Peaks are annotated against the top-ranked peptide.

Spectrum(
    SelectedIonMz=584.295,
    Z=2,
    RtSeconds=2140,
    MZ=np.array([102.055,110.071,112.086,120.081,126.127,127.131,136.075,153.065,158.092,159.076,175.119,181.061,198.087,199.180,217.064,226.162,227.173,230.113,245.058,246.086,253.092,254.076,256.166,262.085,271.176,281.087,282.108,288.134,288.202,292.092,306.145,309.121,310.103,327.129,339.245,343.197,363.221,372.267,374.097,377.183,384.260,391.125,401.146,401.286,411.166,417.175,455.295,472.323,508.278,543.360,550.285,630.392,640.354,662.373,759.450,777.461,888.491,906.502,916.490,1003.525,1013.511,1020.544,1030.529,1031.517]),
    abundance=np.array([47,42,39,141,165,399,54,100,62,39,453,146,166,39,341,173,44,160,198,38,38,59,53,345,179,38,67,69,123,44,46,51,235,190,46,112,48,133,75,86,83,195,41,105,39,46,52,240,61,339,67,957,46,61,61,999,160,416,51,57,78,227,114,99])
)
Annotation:
- y1+, 175.119
- y2+, 288.202
- y3+, 401.286
- y4+, 472.323
- y5+, 543.360
- y6+, 630.392
- y7+, 777.461
- y8+, 906.502
- y9+, 1020.544
- b2+, 262.085
- b3+, 391.125
- y1-NH3+, 158.092
- y2-NH3+, 271.176
- y3-NH3+, 384.260
- y4-NH3+, 455.295
- y7-H2O+, 759.450
- y8-H2O+, 888.491
- y9-NH3+, 1003.525
- b2-CH4SO+, 198.087
- b2-NH3+, 245.058
- b3-CH4SO+, 327.129
- b3-NH3+, 374.097
- int(SA), 159.076
- int(LL-CO), 199.180
- int(LL), 227.173
- int(SAA), 230.113
- int(AAL), 256.166
- int(FSA-H2O), 288.134
- int(FSA), 306.145
- int(SAAL), 343.197
- int(FSAA), 377.183
- immonium E, 102.055
- immonium R-NH3, 112.086
- immonium F, 120.081
Peptide matches: {"M(+15.99)NEFSAALLR": "near certain, 99%"}
Mods: oxidation on M1
Formula: C50H82N14O16S
Calculated mass: 1166.5754 Da
Matched intensity: 69%
Cleavages seen: 9 of 9
Protein match: DegT/DnrJ/EryC1/StrS family aminotransferase (KCV87_03975, A0A1U9Y7R9)
Position in protein: 237-246
Taxon: Actinosynnema pretiosum

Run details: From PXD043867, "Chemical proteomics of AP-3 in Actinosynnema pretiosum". Sample source (organism): Actinosynnema pretiosum. Sample conditions: strain: ATCC 31280; material: mycelium cell lysate; genotype: wild type; extract: photoaffinity probe pull-down, streptavidin enrichment; tmt mix: dead-YNE control probe (126) and QG-YNE AP-3 probe (127). The proteins underwent trypsin digestion. Instrument and fragmentation method: Orbitrap Fusion Lumos, HCD.